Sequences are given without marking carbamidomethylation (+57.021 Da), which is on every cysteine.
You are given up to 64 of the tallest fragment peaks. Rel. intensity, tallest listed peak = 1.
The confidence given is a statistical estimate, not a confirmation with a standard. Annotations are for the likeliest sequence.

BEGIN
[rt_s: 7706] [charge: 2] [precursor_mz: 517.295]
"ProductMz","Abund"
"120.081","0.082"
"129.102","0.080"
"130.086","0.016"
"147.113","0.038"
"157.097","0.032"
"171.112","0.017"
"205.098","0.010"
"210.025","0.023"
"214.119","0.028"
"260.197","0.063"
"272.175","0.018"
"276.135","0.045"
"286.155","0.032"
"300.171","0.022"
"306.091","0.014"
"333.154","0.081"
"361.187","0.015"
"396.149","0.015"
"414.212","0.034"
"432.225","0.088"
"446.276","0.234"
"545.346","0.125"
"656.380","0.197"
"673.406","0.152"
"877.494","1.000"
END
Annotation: 147.113 is y1; 260.197 is y2; 446.276 is y3; 545.346 is y4; 673.406 is y5; 877.494 is y7; 157.097 is b1; 214.119 is b2; 361.187 is b3; 130.086 is y1-NH3; 656.380 is y5-NH3; 129.102 is a1; 205.098 is internal-GF; 272.175 is internal-WL-CO; 276.135 is internal-FQ; 286.155 is internal-VW; 300.171 is internal-WL; 333.154 is internal-GFQ; 414.212 is internal-QVW; 432.225 is internal-GFQV; 120.081 is imm F
Proposed peptides:
1) (+43.01)-LGFQVWLK: probable
PTMs: carbamylation on the N-terminus
Molecular formula: C51H76N12O11
Theoretical neutral mass: 1032.5757 Da
Protein match: Transgelin (TAGLN, Q01995)
Protein's organism: Homo sapiens

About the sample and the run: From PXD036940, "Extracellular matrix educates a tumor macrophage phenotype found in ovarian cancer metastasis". This one is from Homo sapiens. The study asks whether the tumor extracellular matrix directly educates tumor-associated macrophage phenotypes in ovarian cancer omental metastasis. Patient metastatic tissues were decellularized, and their ECM composition was profiled by ECM-focused proteomics; these profiles were grouped into ECM composition groups and related to disease score and immune cell counts. Monocytes were then cultured on the decellularized tissues. Conditions of this sample: clinical group: ovarian cancer metastasis; extract: ECM enrichment, urea solubilization, trypsin digest. Cleaved with trypsin. MS instrument: Q Exactive.